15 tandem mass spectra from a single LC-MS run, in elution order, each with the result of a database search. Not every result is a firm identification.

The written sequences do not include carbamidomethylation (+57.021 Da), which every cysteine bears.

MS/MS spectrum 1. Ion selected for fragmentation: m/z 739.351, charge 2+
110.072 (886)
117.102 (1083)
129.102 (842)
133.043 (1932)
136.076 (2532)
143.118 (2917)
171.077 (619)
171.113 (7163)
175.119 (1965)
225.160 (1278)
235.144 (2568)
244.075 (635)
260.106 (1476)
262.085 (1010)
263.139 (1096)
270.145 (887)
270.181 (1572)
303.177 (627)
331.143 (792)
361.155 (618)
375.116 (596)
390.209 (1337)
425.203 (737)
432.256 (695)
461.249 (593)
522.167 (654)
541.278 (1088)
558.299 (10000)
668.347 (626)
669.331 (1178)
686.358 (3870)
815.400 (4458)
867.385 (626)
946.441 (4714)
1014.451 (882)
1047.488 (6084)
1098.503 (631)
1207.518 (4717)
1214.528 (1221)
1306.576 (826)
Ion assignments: 175.119 is y(1); 303.177 is y(2); 390.209 is y(3); 461.249 is y(4); 558.299 is y(5); 686.358 is y(6); 815.400 is y(7); 946.441 is y(8); 1047.488 is y(9); 1207.518 is y(10); 1306.576 is y(11); 171.113 is b(2); 270.181 is b(3); 541.278 is y(5)-NH3; 668.347 is y(6)-H2O; 669.331 is y(6)-NH3; 143.118 is a(2); 244.075 is internal CT-H2O; 260.106 is internal VC; 262.085 is internal CT; 331.143 is internal AVC; 361.155 is internal VCT; 522.167 is internal CTME; 133.043 is immonium C(cam)
Candidates:
  VAVCTMEQPASQR at M+1 (high)

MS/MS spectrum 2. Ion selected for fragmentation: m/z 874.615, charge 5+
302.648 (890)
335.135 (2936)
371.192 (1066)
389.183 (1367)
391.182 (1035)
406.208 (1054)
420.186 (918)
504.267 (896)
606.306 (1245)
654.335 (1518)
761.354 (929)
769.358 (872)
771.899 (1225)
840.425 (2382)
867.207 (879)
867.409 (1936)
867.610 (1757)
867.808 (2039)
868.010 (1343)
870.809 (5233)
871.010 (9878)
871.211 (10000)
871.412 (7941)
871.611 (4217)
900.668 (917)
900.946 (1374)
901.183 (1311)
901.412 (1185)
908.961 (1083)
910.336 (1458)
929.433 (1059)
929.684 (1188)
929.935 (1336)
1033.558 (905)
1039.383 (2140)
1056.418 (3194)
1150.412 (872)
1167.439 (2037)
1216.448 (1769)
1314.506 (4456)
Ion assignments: 771.899 is y(14) 2+; 840.425 is y(15) 2+; 908.961 is y(16) 2+; 606.306 is y(16) 3+; 654.335 is b(5); 769.358 is b(6); 761.354 is b(13)-H2O 2+; 870.809 is p-H2O 5+; 871.010 is p-NH3 5+; 371.192 is internal GEAI; 871.211 is p-NH3 5+ M+1; 871.412 is p-NH3 5+ M+2; 871.611 is p-NH3 5+ M+3
Candidates:
  ERRPN(deam)DVGEREAEEPVESEAAAEHHESGEAIRPAEVTQR at M+1 (low)

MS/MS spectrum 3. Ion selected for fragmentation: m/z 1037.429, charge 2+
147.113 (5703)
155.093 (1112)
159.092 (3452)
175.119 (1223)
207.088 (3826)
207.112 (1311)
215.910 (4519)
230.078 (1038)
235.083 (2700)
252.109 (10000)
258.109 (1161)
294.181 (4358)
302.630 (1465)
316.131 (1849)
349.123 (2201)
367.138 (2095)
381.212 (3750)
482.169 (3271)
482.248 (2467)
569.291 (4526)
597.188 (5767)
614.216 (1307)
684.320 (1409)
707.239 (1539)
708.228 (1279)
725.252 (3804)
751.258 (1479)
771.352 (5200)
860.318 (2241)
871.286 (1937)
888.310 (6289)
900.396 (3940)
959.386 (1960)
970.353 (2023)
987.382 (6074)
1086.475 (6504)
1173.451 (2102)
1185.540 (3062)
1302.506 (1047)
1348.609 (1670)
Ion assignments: 147.113 is y(1); 294.181 is y(2); 381.212 is y(3); 569.291 is y(5); 684.320 is y(6); 771.352 is y(7); 900.396 is y(8); 1086.475 is y(9); 1185.540 is y(10); 1348.609 is y(11); 252.109 is b(2); 367.138 is b(3); 482.169 is b(4); 597.188 is b(5); 725.252 is b(6); 888.310 is b(7); 987.382 is b(8); 1173.451 is b(9); 1302.506 is b(10); 959.386 is y(16)-H2O 2+; 235.083 is b(2)-NH3; 349.123 is b(3)-H2O; 707.239 is b(6)-H2O; 708.228 is b(6)-NH3; 871.286 is b(7)-NH3; 970.353 is b(8)-NH3; 860.318 is a(7); 230.078 is internal ND; 316.131 is internal WE; 159.092 is immonium W
Candidates:
  HNDDDQYVWESDSTSFK at M+1 (high)

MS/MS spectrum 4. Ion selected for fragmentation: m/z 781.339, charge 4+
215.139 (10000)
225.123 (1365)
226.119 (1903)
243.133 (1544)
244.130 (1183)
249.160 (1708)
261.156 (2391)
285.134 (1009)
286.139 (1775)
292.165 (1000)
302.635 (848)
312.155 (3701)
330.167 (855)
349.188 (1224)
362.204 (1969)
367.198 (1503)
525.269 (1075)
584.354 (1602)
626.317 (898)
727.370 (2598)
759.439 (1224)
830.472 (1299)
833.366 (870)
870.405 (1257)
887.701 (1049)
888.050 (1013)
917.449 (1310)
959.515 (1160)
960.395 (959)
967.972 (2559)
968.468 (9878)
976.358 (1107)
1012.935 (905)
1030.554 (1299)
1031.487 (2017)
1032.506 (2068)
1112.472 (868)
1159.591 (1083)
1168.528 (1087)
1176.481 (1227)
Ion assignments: 261.156 is y(2); 362.204 is y(3); 525.269 is y(4); 626.317 is y(5); 917.449 is y(7); 1031.487 is y(8); 1168.528 is y(9); 1012.935 is y(16) 2+; 243.133 is b(2); 330.167 is b(3); 244.130 is y(2)-NH3; 225.123 is b(2)-H2O; 312.155 is b(3)-H2O; 215.139 is a(2); 285.134 is internal HF
Candidates:
  ELSMYSTHFHLAEDCMHNYQTYTNK at M+2 (fairly high)

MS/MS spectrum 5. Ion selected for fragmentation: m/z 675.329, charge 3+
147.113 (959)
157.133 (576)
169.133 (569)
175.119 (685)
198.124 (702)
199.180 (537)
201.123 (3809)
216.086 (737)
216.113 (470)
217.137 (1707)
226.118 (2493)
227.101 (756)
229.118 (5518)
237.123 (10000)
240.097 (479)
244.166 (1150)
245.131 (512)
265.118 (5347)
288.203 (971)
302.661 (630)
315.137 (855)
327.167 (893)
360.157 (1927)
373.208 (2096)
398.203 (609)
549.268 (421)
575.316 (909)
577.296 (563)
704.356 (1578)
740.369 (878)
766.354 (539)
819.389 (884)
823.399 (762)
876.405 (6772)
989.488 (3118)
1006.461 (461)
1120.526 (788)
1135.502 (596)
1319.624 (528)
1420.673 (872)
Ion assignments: 147.113 is y(1); 373.208 is y(3); 577.296 is y(5); 1006.461 is y(8); 1135.502 is y(9); 1319.624 is y(11); 1420.673 is y(12); 823.399 is y(14) 2+; 549.268 is y(14) 3+; 265.118 is b(2); 704.356 is b(6); 766.354 is y(13)-NH3 2+; 237.123 is a(2); 327.167 is internal PQT; 398.203 is internal PQTA
Candidates:
  TYIPQTAIEEHYGFPEK at M+1 (fairly high)

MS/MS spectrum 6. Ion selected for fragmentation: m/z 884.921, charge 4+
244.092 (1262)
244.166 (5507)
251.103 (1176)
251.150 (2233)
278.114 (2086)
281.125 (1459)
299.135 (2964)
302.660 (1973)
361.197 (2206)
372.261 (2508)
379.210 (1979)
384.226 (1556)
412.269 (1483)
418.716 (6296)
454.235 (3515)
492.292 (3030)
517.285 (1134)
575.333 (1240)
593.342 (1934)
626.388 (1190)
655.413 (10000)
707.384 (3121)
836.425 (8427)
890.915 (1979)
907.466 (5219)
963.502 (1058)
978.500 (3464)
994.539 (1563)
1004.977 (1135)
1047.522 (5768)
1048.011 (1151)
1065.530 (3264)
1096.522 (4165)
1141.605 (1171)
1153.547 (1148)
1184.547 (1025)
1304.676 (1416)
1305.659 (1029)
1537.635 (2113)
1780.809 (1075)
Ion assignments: 244.166 is y(2); 372.261 is y(3); 655.413 is y(6); 994.539 is y(9); 1141.605 is y(10); 1304.676 is y(11); 1780.809 is y(15); 890.915 is y(15) 2+; 1096.522 is y(19) 2+; 1153.547 is y(20) 2+; 251.150 is b(2); 379.210 is b(3); 492.292 is b(4); 593.342 is b(5); 707.384 is b(6); 836.425 is b(7); 418.716 is b(7) 2+; 907.466 is b(8); 454.235 is b(8) 2+; 978.500 is b(9); 1065.530 is b(10); 361.197 is b(3)-H2O; 575.333 is b(5)-H2O; 1047.522 is b(10)-H2O; 244.092 is internal NE; 251.103 is internal SY; 278.114 is internal YN; 281.125 is internal NPS-H2O; 299.135 is internal NPS
Candidates:
  HIQITNEAASYNPSNITMEDYFSHDPSVKPK at M+3 (medium)
  HIQITNEAASYN(deam)PSNITMEDYFSHDPSVKPK at M+2 (very low)

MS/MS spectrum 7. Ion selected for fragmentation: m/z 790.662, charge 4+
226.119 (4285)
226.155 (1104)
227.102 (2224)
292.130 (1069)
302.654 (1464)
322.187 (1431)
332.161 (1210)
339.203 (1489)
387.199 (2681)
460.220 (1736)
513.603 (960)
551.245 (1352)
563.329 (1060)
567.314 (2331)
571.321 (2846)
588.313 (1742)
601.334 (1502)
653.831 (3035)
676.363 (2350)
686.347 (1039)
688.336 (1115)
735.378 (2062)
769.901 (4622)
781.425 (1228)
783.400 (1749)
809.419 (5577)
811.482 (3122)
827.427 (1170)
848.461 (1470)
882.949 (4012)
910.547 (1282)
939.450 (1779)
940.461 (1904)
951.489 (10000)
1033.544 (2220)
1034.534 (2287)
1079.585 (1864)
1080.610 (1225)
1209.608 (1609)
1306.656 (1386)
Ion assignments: 387.199 is y(3); 571.321 is y(5); 686.347 is y(6); 783.400 is y(7); 951.489 is y(9); 1079.585 is y(10); 769.901 is y(14) 2+; 513.603 is y(14) 3+; 882.949 is y(16) 2+; 940.461 is y(17) 2+; 227.102 is b(2); 827.427 is b(7); 809.419 is b(7)-H2O; 1034.534 is b(9)-H2O; 226.119 is internal PQ; 226.155 is internal PK; 292.130 is internal YQ; 332.161 is internal PAY; 339.203 is internal PQL; 460.220 is internal PAYQ; 567.314 is internal PQLLD; 588.313 is internal PAYQK; 601.334 is internal PKEFV
Candidates:
  EPPKEFVPQLLDPEPAYQKPAPDAIPDR at M+2 (fairly high)

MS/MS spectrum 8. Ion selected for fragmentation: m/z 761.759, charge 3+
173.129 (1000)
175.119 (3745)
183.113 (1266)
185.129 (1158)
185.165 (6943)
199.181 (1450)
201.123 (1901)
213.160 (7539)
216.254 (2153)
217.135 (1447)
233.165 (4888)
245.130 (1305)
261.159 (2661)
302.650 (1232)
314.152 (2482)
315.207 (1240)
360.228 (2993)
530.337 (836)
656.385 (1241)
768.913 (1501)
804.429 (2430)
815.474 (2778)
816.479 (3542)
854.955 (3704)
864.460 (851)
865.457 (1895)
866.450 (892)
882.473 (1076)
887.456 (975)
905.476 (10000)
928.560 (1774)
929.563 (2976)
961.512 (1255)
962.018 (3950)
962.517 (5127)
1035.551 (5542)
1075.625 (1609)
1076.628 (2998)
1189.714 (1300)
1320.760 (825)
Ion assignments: 175.119 is y(1); 656.385 is y(5); 882.473 is y(7); 768.913 is y(13) 2+; 804.429 is y(14) 2+; 854.955 is y(15) 2+; 905.476 is y(16) 2+; 962.018 is y(17) 2+; 1035.551 is y(18) 2+; 213.160 is b(2); 360.228 is b(3); 865.457 is y(7)-NH3; 185.165 is a(2); 185.129 is internal AI; 233.165 is internal LF-CO; 261.159 is internal LF; 962.517 is y(17) 2+ M+1
Candidates:
  VLFITTANQVEAIPEPLRDR at M+1 (fairly high)

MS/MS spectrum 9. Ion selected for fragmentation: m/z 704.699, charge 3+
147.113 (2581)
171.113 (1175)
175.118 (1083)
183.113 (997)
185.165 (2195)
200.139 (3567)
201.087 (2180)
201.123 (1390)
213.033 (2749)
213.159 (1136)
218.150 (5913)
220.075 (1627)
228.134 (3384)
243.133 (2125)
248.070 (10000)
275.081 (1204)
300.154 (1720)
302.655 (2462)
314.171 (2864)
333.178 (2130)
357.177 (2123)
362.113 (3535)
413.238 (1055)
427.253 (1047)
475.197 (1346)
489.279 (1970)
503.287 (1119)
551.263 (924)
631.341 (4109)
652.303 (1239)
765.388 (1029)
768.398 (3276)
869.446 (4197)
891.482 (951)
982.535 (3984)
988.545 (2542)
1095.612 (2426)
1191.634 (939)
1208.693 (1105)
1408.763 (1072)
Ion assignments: 147.113 is y(1); 218.150 is y(2); 333.178 is y(3); 503.287 is y(5); 631.341 is y(7); 768.398 is y(8); 869.446 is y(9); 982.535 is y(10); 1095.612 is y(11); 1208.693 is y(12); 248.070 is b(2); 362.113 is b(3); 475.197 is b(4); 200.139 is y(2)-H2O; 201.123 is y(2)-NH3; 220.075 is a(2); 171.113 is internal VA; 201.087 is internal AE; 228.134 is internal NL; 243.133 is internal LE; 275.081 is internal CN; 300.154 is internal EVA; 314.171 is internal AEL; 357.177 is internal NLE; 413.238 is internal LEVA; 427.253 is internal AELL
Candidates:
  SCNLEVAELLLTHGAAVDAK at M+1 (high)

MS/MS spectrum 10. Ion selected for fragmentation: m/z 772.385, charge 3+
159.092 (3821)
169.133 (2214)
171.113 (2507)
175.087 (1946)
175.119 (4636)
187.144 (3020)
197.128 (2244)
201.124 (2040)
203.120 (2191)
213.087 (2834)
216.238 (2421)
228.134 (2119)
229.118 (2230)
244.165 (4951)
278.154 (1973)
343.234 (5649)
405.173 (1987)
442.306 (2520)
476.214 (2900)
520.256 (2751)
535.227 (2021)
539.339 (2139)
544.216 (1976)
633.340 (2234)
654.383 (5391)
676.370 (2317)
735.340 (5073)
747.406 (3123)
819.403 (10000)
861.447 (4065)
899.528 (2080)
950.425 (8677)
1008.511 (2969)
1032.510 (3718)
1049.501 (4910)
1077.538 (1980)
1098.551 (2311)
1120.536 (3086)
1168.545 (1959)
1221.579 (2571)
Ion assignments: 278.154 is y(2); 520.256 is y(5); 633.340 is y(6); 819.403 is y(8); 1032.510 is y(10); 676.370 is b(6); 747.406 is b(7); 861.447 is b(8); 1008.511 is b(9); 1168.545 is b(10)
Candidates:
  KGYVDLANFCLNVGELNGAMK at M+2 (high)

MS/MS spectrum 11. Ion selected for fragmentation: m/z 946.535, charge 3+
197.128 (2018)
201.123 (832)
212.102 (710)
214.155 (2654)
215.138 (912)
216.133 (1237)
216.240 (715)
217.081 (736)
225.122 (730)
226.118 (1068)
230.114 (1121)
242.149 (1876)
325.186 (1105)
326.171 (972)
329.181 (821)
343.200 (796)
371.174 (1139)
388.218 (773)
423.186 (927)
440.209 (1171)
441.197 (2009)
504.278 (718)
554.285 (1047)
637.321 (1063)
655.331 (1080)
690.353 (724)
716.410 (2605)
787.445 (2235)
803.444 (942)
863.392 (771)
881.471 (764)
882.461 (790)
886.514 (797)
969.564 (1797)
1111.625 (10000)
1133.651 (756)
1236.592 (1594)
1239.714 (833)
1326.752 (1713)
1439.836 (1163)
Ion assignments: 716.410 is y(6); 787.445 is y(7); 886.514 is y(8); 1111.625 is y(10); 1239.714 is y(11); 1326.752 is y(12); 1439.836 is y(13); 969.564 is y(18) 2+; 1133.651 is y(21) 2+; 242.149 is b(2); 343.200 is b(3); 225.122 is b(2)-NH3; 325.186 is b(3)-H2O; 326.171 is b(3)-NH3; 440.209 is b(4)-H2O; 441.197 is b(4)-NH3; 554.285 is b(5)-NH3; 655.331 is b(6)-NH3; 881.471 is b(8)-H2O; 882.461 is b(8)-NH3; 214.155 is a(2); 197.128 is internal LT-H2O; 201.123 is internal LS; 212.102 is internal TQ-H2O; 215.138 is internal LT; 216.133 is internal SK; 217.081 is internal TD; 226.118 is internal PQ; 230.114 is internal TQ; 329.181 is internal TQV
Candidates:
  QLTDLTQVLQSGILSKPQVAPSPFLR at M+1 (fairly high)

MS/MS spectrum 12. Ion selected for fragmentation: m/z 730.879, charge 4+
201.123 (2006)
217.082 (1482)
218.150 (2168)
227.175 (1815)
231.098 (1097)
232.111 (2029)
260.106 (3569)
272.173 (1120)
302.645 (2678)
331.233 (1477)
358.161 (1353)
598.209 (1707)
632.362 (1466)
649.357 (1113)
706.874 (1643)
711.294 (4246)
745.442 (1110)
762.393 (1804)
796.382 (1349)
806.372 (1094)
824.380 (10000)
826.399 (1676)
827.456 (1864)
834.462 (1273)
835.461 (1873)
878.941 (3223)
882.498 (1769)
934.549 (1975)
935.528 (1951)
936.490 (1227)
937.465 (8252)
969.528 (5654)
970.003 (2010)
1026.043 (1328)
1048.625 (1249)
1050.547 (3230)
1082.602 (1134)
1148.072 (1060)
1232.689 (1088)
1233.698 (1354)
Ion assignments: 218.150 is y(2); 331.233 is y(3); 632.362 is y(6); 745.442 is y(7); 882.498 is y(8); 969.528 is y(9); 649.357 is y(12) 2+; 706.874 is y(13) 2+; 878.941 is y(16) 2+; 217.082 is b(2); 598.209 is b(5); 711.294 is b(6); 824.380 is b(7); 937.465 is b(8); 1050.547 is b(9); 201.123 is y(2)-NH3; 762.393 is y(14)-NH3 2+; 806.372 is b(7)-H2O; 796.382 is a(7); 227.175 is internal LL; 358.161 is internal EDL
Candidates:
  SEHEDLLLLLSEQDSQISHLTAELAK at M+1 (high)

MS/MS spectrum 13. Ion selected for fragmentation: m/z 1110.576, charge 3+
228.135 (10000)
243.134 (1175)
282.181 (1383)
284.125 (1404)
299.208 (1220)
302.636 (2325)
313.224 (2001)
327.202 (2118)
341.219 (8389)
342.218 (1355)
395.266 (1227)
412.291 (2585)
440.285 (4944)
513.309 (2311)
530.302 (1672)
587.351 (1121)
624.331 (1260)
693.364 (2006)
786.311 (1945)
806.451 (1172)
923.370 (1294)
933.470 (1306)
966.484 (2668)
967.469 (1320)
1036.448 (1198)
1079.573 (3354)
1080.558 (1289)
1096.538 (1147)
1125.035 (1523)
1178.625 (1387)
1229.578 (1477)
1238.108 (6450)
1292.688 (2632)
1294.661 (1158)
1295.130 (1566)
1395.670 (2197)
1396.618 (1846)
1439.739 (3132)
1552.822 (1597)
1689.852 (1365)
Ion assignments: 530.302 is y(5); 693.364 is y(6); 806.451 is y(7); 966.484 is y(8); 1079.573 is y(9); 1178.625 is y(10); 1292.688 is y(11); 1439.739 is y(12); 1552.822 is y(13); 1096.538 is y(18) 2+; 1125.035 is y(19) 2+; 1238.108 is y(21) 2+; 1294.661 is y(22) 2+; 228.135 is b(3); 341.219 is b(4); 440.285 is b(5); 342.218 is y(3)-NH3; 1229.578 is y(21)-NH3 2+; 313.224 is a(4); 412.291 is a(5); 284.125 is internal PEG; 327.202 is internal NVI
Candidates:
  GAVLVVSNLPEGINCDHLFNVICLYGNIAR at M+2 (medium)
  GAVLVVSN(deam)LPEGINCDHLFNVICLYGNIAR at M+1 (very low)

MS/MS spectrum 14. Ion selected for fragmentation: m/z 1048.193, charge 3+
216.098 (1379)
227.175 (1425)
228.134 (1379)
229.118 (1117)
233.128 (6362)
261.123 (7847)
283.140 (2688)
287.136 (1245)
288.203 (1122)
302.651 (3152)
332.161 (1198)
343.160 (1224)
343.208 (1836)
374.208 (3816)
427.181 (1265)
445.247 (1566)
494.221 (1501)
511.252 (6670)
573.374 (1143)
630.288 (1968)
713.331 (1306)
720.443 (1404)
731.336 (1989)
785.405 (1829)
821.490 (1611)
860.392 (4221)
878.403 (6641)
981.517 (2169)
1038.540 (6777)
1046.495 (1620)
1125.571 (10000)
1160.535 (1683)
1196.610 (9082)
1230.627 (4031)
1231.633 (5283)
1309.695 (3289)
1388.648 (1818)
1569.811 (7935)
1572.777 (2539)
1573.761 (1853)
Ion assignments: 288.203 is y(2); 573.374 is y(5); 720.443 is y(6); 821.490 is y(7); 981.517 is y(8); 1038.540 is y(9); 1125.571 is y(10); 1196.610 is y(11); 1309.695 is y(12); 1569.811 is y(14); 785.405 is y(14) 2+; 630.288 is b(5); 731.336 is b(6); 878.403 is b(7); 1046.495 is b(9); 1160.535 is b(10); 1388.648 is b(12); 1572.777 is b(14); 713.331 is b(6)-H2O; 860.392 is b(7)-H2O; 216.098 is internal ASG; 227.175 is internal LI; 228.134 is internal NL; 229.118 is internal LD; 233.128 is internal PY-CO; 261.123 is internal PY; 283.140 is internal PAN; 332.161 is internal APY; 343.160 is internal NLD; 374.208 is internal PYL; 445.247 is internal VTFP; 511.252 is internal PANLD
Candidates:
  YTEHVTFPANLDLAPYLASGCTFTALIR at M+1 (high)

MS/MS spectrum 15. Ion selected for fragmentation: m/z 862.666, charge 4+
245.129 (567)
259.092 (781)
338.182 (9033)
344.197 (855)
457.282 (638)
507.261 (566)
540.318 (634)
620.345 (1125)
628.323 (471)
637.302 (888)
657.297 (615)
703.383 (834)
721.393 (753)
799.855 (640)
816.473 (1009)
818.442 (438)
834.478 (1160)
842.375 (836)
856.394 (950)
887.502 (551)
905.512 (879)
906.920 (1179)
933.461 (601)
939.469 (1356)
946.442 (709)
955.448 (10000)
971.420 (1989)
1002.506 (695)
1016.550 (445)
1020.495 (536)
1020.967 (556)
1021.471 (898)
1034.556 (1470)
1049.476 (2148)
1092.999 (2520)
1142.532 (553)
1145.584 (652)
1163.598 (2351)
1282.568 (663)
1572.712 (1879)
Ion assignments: 338.182 is y(2); 657.297 is y(5); 842.375 is y(8); 971.420 is y(9); 1282.568 is y(12); 799.855 is y(14) 2+; 856.394 is y(15) 2+; 906.920 is y(16) 2+; 955.448 is y(17) 2+; 637.302 is y(17) 3+; 1020.967 is y(18) 2+; 1049.476 is y(19) 2+; 1092.999 is y(20) 2+; 1142.532 is y(21) 2+; 507.261 is b(4); 620.345 is b(5); 721.393 is b(6); 834.478 is b(7); 905.512 is b(8); 1034.556 is b(9); 1163.598 is b(10); 946.442 is y(17)-H2O 2+; 703.383 is b(6)-H2O; 816.473 is b(7)-H2O; 887.502 is b(8)-H2O; 1016.550 is b(9)-H2O; 1145.584 is b(10)-H2O; 245.129 is internal PF; 259.092 is internal EE; 344.197 is internal PFV; 457.282 is internal PFVI; 628.323 is internal PTLCR; 1021.471 is y(18) 2+ M+1
Candidates:
  YPFVITIAEEVSGMPTLCRPVDEGGAGFDYR at M+1 (fairly high)
  PYFVITIAEEVSGMPTLCRPVDEGGAGFDYR at M+1 (very low)

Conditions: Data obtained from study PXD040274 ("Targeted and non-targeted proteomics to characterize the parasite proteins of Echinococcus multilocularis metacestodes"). This sample is of Echinococcus multilocularis origin. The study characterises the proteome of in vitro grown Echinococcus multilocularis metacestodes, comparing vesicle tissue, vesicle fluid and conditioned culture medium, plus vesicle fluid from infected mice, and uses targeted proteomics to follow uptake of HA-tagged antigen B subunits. The digesting enzyme was trypsin. Fragmentation = HCD.